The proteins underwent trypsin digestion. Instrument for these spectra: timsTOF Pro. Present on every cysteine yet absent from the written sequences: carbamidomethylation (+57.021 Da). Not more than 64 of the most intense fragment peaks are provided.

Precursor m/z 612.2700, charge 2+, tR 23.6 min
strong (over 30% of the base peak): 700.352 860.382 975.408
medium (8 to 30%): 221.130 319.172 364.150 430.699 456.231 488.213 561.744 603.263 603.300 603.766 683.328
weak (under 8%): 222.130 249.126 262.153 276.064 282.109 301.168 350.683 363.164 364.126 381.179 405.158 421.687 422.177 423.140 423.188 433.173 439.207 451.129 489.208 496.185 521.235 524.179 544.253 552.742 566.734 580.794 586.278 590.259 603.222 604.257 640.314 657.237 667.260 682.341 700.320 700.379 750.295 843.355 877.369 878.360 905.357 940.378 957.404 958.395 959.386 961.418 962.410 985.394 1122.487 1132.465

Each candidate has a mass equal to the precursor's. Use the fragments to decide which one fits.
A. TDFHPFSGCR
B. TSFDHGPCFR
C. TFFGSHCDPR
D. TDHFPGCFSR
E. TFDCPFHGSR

TFDCPFHGSR, listed as E. Ion matches (b and y): 5 for A, 2 for B, 5 for C, 3 for D and 16 for E.

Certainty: 99%
What each peak is: a_2+ = 221.130, b_2+ = 249.126, y_2+ = 262.153, int. DC = 276.064, y_3-H2O+ = 301.168, y_3+ = 319.172, y_6++ = 350.683, b_3+ = 364.150, int. CPF = 405.158, y_7-H2O++ = 421.687, y_7-NH3++ = 422.177, y_7++ = 430.699, y_4-NH3+ = 439.207, y_4+ = 456.231, y_8++ = 488.213, a_4+ = 496.185, b_4+ = 524.179, y_9-H2O++ = 552.742, y_9++ = 561.744, y_5-NH3+ = 586.278, b_5-H2O+ = 603.222, precursor-H2O++ = 603.263, y_5+ = 603.300, precursor-H2O++ iso1 = 603.766, y_6-H2O+ = 682.341, y_6-NH3+ = 683.328, y_6+ = 700.352, b_6-H2O+ = 750.295, y_7-NH3+ = 843.355, y_7+ = 860.382, a_7+ = 877.369, b_7+ = 905.357, y_8-H2O+ = 957.404, y_8-NH3+ = 958.395, y_8+ = 975.408, y_9+ = 1122.487